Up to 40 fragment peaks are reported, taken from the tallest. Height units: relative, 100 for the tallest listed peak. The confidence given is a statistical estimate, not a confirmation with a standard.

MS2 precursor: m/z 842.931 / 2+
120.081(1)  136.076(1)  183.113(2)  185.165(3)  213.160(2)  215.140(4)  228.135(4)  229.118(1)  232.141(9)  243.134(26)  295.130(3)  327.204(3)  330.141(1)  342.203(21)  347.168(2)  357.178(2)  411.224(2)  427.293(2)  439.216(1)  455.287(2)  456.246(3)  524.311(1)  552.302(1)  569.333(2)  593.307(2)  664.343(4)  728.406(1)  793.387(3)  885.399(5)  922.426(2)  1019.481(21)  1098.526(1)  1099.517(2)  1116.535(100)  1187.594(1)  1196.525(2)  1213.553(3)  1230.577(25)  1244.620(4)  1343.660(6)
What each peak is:
| m/z | ion |
|---|---|
| 120.081 | imm(F) |
| 185.165 | internal VI-CO |
| 213.160 | internal VI |
| 215.140 | a2+ |
| 228.135 | internal IN |
| 229.118 | internal EV |
| 232.141 | y2+ |
| 243.134 | b2+ |
| 327.204 | internal VIN |
| 330.141 | y3-NH3+ |
| 342.203 | b3+ |
| 347.168 | y3+ |
| 427.293 | a4+ |
| 455.287 | b4+ |
| 456.246 | internal EVIN |
| 552.302 | b5-NH3+ |
| 569.333 | b5+ |
| 593.307 | y5+ |
| 664.343 | y6+ |
| 793.387 | y7+ |
| 922.426 | y8+ |
| 1019.481 | y9+ |
| 1098.526 | y10-H2O+ |
| 1099.517 | y10-NH3+ |
| 1116.535 | y10+ |
| 1213.553 | y11-NH3+ |
| 1230.577 | y11+ |
| 1343.660 | y12+ |
Assignment: LEVINPPEEAFVDGR
ID confidence: confident
Monoisotopic mass: 1683.8468 Da; Intensity explained: 91%; Bond coverage: 11 of 14; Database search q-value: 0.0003

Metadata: In terms of species, the sample is from Enterobacter cloacae. Sample conditions: strain: ATCC 23355; material: cell lysate; extract: streptavidin enrichment of click-labelled proteins. Protease: trypsin. The data come from Q Exactive Plus. Fragments with a clear isotope pattern were recalculated as singly charged ions.